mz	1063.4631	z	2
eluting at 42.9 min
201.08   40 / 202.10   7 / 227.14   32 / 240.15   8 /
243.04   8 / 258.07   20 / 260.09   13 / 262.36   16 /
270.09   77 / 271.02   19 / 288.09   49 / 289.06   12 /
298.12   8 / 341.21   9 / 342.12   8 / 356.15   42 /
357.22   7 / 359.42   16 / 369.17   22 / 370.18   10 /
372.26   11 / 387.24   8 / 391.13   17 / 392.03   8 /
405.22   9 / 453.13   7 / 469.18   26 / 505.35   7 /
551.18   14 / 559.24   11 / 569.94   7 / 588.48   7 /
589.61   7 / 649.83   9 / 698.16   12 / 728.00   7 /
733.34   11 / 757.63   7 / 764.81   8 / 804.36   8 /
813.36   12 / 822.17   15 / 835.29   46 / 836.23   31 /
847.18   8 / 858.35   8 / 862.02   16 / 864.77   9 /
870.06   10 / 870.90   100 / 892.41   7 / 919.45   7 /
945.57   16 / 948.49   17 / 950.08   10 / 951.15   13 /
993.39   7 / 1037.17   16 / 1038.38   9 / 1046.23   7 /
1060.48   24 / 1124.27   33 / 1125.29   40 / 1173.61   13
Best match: AESVPEELFSSDHFC[Carbamidomethyl]ESR - 0.99
Chemical formula: C90H132N24O34S | Calculated mass: 2124.9058 Da | Error: +2.7 ppm | Bond coverage: 8 of 17 | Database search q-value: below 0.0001 | Protein match: Uncharacterized protein YwlB (ywlB, P39152) | Organism: Bacillus subtilis | Observed mass: 2124.912 Da
Marked peaks:
201.08   40 b_2 / 202.10   7 unknown / 227.14   32 unknown / 240.15   8 unknown /
243.04   8 unknown / 258.07   20 unknown / 260.09   13 a_3 / 262.36   16 unknown /
270.09   77 b_3-H2O / 271.02   19 unknown / 288.09   49 b_3 / 289.06   12 unknown /
298.12   8 unknown / 341.21   9 unknown / 342.12   8 unknown / 356.15   42 unknown /
357.22   7 unknown / 359.42   16 unknown / 369.17   22 b_4-H2O / 370.18   10 unknown /
372.26   11 unknown / 387.24   8 b_4 / 391.13   17 y_3 / 392.03   8 unknown /
405.22   9 unknown / 453.13   7 unknown / 469.18   26 unknown / 505.35   7 unknown /
551.18   14 y_4 / 559.24   11 unknown / 569.94   7 unknown / 588.48   7 unknown /
589.61   7 unknown / 649.83   9 unknown / 698.16   12 y_5 / 728.00   7 unknown /
733.34   11 unknown / 757.63   7 unknown / 764.81   8 unknown / 804.36   8 unknown /
813.36   12 unknown / 822.17   15 unknown / 835.29   46 y_6 / 836.23   31 y_6 13C /
847.18   8 unknown / 858.35   8 unknown / 862.02   16 unknown / 864.77   9 unknown /
870.06   10 unknown / 870.90   100 unknown / 892.41   7 unknown / 919.45   7 unknown /
945.57   16 unknown / 948.49   17 unknown / 950.08   10 unknown / 951.15   13 unknown /
993.39   7 unknown / 1037.17   16 unknown / 1038.38   9 unknown / 1046.23   7 unknown /
1060.48   24 unknown / 1124.27   33 y_9 / 1125.29   40 unknown / 1173.61   13 unknown

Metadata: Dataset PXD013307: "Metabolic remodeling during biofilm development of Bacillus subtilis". Source species: Bacillus subtilis subsp. subtilis NCIB 3610 = ATCC 6051 = DSM 10. Conditions of this sample: strain: NCIB 3610; material: pellicle biofilm cells; time: 32 h. enzyme=trypsin. The data were collected using HCD fragmentation. Fragment tolerance: 0.5 m/z.